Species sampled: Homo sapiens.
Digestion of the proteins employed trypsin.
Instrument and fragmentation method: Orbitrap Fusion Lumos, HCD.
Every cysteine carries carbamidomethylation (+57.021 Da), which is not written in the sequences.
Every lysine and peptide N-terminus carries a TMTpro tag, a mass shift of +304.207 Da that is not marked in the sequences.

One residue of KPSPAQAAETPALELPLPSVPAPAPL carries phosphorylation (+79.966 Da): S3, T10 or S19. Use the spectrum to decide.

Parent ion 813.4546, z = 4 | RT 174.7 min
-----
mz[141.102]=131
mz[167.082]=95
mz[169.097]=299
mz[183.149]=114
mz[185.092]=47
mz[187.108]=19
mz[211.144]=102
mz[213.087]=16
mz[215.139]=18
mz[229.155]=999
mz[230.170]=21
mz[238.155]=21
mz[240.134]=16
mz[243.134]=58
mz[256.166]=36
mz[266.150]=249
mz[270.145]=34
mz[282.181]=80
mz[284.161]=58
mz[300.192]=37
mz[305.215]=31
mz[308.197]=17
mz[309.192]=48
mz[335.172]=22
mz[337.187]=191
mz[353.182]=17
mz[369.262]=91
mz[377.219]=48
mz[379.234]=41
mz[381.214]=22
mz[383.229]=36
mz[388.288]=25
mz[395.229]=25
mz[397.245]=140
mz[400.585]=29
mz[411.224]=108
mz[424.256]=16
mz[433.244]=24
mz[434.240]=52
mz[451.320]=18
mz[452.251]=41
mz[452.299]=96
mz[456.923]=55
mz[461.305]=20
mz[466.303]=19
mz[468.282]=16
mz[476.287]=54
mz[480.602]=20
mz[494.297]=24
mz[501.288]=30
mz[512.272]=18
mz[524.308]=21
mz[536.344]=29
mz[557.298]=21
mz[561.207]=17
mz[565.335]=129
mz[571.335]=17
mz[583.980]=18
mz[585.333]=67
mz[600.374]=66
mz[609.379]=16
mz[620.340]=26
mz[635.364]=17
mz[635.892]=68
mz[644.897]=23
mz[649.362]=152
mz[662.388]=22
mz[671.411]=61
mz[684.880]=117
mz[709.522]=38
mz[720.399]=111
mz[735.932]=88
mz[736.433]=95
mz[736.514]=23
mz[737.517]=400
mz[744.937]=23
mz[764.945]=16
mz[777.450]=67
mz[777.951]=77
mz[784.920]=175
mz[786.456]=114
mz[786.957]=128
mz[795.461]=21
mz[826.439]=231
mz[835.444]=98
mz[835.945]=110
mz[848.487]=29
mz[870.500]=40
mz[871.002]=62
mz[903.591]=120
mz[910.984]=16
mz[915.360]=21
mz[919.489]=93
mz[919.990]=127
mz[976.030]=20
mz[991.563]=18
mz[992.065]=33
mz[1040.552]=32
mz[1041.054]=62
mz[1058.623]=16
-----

Modification site S3, peptide KPS[+79.9663]PAQAAETPALELPLPSVPAPAPL. The observation of b6(2+) at 649.362, b7(2+) at 684.880 and b9(2+) at 784.920 is consistent with S3 and inconsistent with T10. b6(2+) at 649.362, b7(2+) at 684.880 and b9(2+) at 784.920: consistent with S3, not with S19.

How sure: confident
What each peak is: 229.155 y2; 300.192 y3; 397.245 y4; 468.282 y5; 565.335 y6; 848.487 y9; 1058.623 y11; 737.517 b1; 369.262 b1(2+); 501.288 b3(2+); 585.333 b5(2+); 649.362 b6(2+); 684.880 b7(2+); 720.399 b8(2+); 784.920 b9(2+); 835.444 b10(2+); 919.489 b12(2+); 976.030 b13(2+); 1040.552 b14(2+); 211.144 y2-H2O; 282.181 y3-H2O; 379.234 y4-H2O; 903.591 b3-H3PO4; 452.299 b3-H3PO4(2+); 536.344 b5-H3PO4(2+); 600.374 b6-H3PO4(2+); 635.892 b7-H3PO4(2+); 671.411 b8-H3PO4(2+); 735.932 b9-H3PO4(2+); 786.456 b10-H3PO4(2+); 826.439 b10-H2O(2+); 870.500 b12-H3PO4(2+); 910.984 b12-NH3(2+); 991.563 b14-H3PO4(2+); 709.522 a1; 141.102 int. PA-CO; 167.082 int. PS-H2O; 169.097 int. PA; 185.092 int. PS; 187.108 int. SV; 215.139 int. LE-CO; 240.134 int. APA; 243.134 int. LE; 266.150 int. PAP; 270.145 int. TPA; 284.161 int. PSV; 308.197 int. PLP; 337.187 int. PAPA; 381.214 int. PSVP; 383.229 int. TPAL; 395.229 int. PLPS; 411.224 int. PALE; 434.240 int. PAPAP; 452.251 int. PSVPA; 494.297 int. PLPSV; 524.308 int. PALEL; 561.207 int. PS[+79.9663]PAQ; 305.215 cleaved tag; 736.433 b9-H3PO4(2+) iso1; 786.957 b10-H3PO4(2+) iso1; 835.945 b10(2+) iso1; 871.002 b12-H3PO4(2+) iso1; 919.990 b12(2+) iso1; 992.065 b14-H3PO4(2+) iso1; 1041.054 b14(2+) iso1